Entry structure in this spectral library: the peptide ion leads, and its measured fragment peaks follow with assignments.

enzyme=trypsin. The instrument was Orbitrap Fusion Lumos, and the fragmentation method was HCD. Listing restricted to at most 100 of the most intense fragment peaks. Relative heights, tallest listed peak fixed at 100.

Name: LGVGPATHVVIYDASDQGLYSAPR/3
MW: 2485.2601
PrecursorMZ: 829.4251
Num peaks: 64
169.741 5
175.118 11 y1
178.258 18
178.268 59
200.139 11
206.615 6
210.115 5
242.148 10
244.092 36 int. DQ
255.144 10 y2-NH3
272.171 19 y2
278.153 6
279.097 9 int. YD
282.772 7
296.195 7
330.735 6
334.595 8
343.208 10 y3
358.135 36
392.179 12 int. IYD
404.147 10
430.240 31 y4
452.277 7
471.222 14
563.292 13
587.318 7
593.303 50 y5
594.798 10
631.810 8
633.334 12
662.355 16
706.389 17 y6
733.397 10 b8
736.314 9
763.409 66 y7
765.366 35
799.385 9
832.466 17 b9
849.392 20
865.385 7
874.443 16 y8-NH3
891.464 35 y8
894.091 8
931.535 29 b10
951.926 7
962.480 8
1006.496 26 y9
1044.617 28 b11
1053.535 13
1090.528 9
1093.526 28 y10
1164.560 12 y11
1187.587 100
1207.673 11 b12
1241.432 7
1262.613 8
1265.658 11
1279.587 26 y12
1322.710 10 b13
1414.711 9
1442.657 15 y13
1556.752 9
1663.447 7
1728.757 10
Match probability: 0.99

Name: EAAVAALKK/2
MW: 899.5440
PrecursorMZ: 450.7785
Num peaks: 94
94.095 4
94.569 3
101.071 12
102.055 21 a1
102.182 4
102.365 4
104.053 15
104.340 4
107.351 4
110.071 40
110.129 4
112.087 9
126.557 5
129.097 8
129.102 100 y1-H2O
130.050 5
130.086 22 y1-NH3
130.909 6
136.075 30
143.117 22
147.112 42 y1
149.074 6
155.081 12
157.097 15
158.092 11
166.054 6
171.112 13
173.092 22 a2
173.128 7
175.118 51
178.265 84
178.272 8
183.076 8 b2-H2O
185.092 12
201.087 12 b2
201.122 9
202.007 6
212.007 9
221.103 11
226.118 18
237.134 12
242.149 9 int. AAV
244.165 9
249.159 11
258.144 7
269.126 8
271.176 8
272.124 11 b3
275.207 16 y2
285.101 7
288.202 16
316.096 13
325.186 20
326.134 7
332.193 9
334.142 8
357.727 7
388.291 10 y3
398.250 12
417.245 9
418.734 27
419.204 8
424.221 8 b5-H2O
441.773 27 precursor-H2O++
442.733 26
457.288 18
458.235 18
459.328 12 y4
459.722 14
467.273 9
485.283 26
500.245 19
513.212 14
528.117 8
530.365 68 y5
546.289 17
569.271 10
587.278 30
603.279 29
614.289 13
616.357 10
626.293 13
629.432 24 y6
673.971 9
699.408 8
700.409 8
700.471 27 y7
715.406 12
729.673 7
731.313 14
731.392 11
762.365 10
802.435 14
828.425 9
Match probability: 0.99

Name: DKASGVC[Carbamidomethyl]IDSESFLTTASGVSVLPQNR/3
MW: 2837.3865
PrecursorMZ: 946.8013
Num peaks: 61
160.881 2
175.118 4 y1
178.261 52
178.271 13
178.277 3
185.091 6
187.107 3 int. VS
198.087 3
207.111 2
226.118 6 b2-H2O
244.129 5 b2
246.126 4
256.130 3
280.164 4
286.094 3
314.097 3
315.165 5 b3
386.312 3
389.149 4 int. C[Carbamidomethyl]ID
447.913 3
450.439 3
497.246 15 y4-NH3
514.272 100 y4
558.286 14 b6
627.356 55 y5
674.245 3
679.295 4
684.813 3
689.802 3 b13-H2O++
693.061 3
718.316 4 b7
726.424 24 y6
755.350 4 b14++
780.332 3
796.863 4 b15-H2O++
806.367 4
813.455 69 y7
827.381 3
831.401 13 b8
838.382 8
847.891 4
882.907 5 b17-H2O++
912.524 23 y8
952.408 4
955.941 3
969.544 43 y9
1056.577 55 y10
1109.608 3 y11-H2O
1127.613 17 y11
1162.501 8 b11
1228.662 11 y12
1229.664 13 y12 13C
1230.683 3
1231.522 5 b12-H2O
1249.535 6 b12
1250.538 7 b12 13C
1329.710 11 y13
1378.594 7 b13-H2O
1396.603 15 b13
1509.685 13 b14
1610.739 6 b15
Match probability: 0.99